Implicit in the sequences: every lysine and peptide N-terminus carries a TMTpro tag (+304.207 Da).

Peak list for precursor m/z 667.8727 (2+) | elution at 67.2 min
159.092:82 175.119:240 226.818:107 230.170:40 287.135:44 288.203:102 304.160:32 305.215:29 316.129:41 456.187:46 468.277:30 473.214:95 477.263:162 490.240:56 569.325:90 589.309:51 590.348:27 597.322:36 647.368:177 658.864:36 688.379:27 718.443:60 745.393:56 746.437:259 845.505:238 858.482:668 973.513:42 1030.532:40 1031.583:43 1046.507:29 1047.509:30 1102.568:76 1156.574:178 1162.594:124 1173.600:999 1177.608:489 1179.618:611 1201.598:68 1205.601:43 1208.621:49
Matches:
1. GDLGVVWER (prob. 99%)
Modifications: only the fixed ones; Chemical formula: C54[13C]7H96N14[15N]2O17; Monoisotopic mass: 1333.7315 Da; Error: -0.5 ppm; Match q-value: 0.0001; Residues the ladder does not order: none
Fragment assignments: 159.092 (immonium W); 175.119 (y1); 287.135 (y2-NH3); 304.160 (y2); 305.215 (whole tag); 316.129 (WE internal); 473.214 (y3-NH3); 477.263 (b2); 490.240 (y3); 589.309 (y4); 590.348 (b3); 647.368 (b4); 658.864 (precursor-H2O 2+); 688.379 (y5); 718.443 (a5); 745.393 (y6); 746.437 (b5); 845.505 (b6); 858.482 (y7); 973.513 (y8); 1031.583 (b7)

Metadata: Peptides were produced with trypsin as the protease. Acquired on Orbitrap Fusion Lumos.